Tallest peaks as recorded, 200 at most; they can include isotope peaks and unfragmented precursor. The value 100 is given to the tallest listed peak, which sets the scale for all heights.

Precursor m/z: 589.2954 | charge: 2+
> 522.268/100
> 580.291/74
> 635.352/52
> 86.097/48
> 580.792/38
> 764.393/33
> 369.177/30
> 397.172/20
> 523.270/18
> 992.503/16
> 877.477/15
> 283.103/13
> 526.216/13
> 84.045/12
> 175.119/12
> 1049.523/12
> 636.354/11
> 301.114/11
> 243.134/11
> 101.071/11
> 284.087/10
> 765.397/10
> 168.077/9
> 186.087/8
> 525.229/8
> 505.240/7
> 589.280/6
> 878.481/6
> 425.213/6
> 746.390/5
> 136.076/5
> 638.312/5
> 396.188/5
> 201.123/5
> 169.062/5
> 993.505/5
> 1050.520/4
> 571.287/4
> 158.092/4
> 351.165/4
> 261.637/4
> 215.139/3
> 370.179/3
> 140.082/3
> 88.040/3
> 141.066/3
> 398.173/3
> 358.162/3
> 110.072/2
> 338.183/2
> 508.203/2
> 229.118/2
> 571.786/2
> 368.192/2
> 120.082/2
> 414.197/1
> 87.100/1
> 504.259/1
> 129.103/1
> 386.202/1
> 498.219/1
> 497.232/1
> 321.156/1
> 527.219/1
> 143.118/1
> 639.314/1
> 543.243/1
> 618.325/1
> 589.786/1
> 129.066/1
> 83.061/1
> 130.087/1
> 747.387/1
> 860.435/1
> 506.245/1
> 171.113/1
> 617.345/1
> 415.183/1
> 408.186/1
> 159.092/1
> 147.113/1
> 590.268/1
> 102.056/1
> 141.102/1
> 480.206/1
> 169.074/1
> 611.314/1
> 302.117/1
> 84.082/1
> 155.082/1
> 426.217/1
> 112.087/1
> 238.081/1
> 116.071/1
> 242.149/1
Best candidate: QGDLELPSYR [99%]
Modified residues: none; Chemical formula: C51H80N14O18; Error: -1.1 ppm; Share of listed intensity explained: 88%; Cleavages seen: 9 of 9; Precursor neutral mass: 1176.576 Da
Marked peaks: E-H2O immonium (84.045), L/I immonium (86.097), L/I immonium isotope (87.100), D immonium (88.040), a1 (101.071), E immonium (102.056), R-NH3 immonium (112.087), Y immonium (136.076), a2 (158.092), b2-H2O (168.077), b2-NH3 (169.062), y1 (175.119), b2 (186.087), int(DL-CO) (201.123), int(LE-CO) (215.139), int(DL) (229.118), int(LE) (243.134), b3-H2O (283.103), b3-NH3 (284.087), b3 (301.114), b3 isotope (302.117), y2-NH3 (321.156), y2 (338.183), int(DLE) (358.162), a4 (386.202), b4-H2O (396.188), b4-NH3 (397.172), b4-NH3 isotope (398.173), y3-NH3 (408.186), b4 (414.197), int(GDLE) (415.183), y3 (425.213), y3 isotope (426.217), y4-H2O (504.259), y4-NH3 (505.240), y4-NH3 isotope (506.245), y4 (522.268), y4 isotope (523.270), b5-H2O (525.229), b5-NH3 (526.216), b5-NH3 isotope (527.219), b5 (543.243), parent-H2O++ (580.291), parent-H2O++ isotope (580.792), y5-H2O (617.345), y5-NH3 (618.325), y5 (635.352), y5 isotope (636.354), b6-H2O (638.312), b6-H2O isotope (639.314), y6-H2O (746.390), y6-H2O isotope (747.387), y6 (764.393), y6 isotope (765.397), y7 (877.477), y7 isotope (878.481), y8 (992.503), y8 isotope (993.505), y9 (1049.523), y9 isotope (1050.520)

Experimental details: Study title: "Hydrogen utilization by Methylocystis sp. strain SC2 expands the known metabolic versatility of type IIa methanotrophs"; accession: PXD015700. The sample originates from Methylocystis hydrogenophila. Recorded for this sample: strain: SC2; material: cells. Protease: trypsin. For these measurements the instrument was Q Exactive.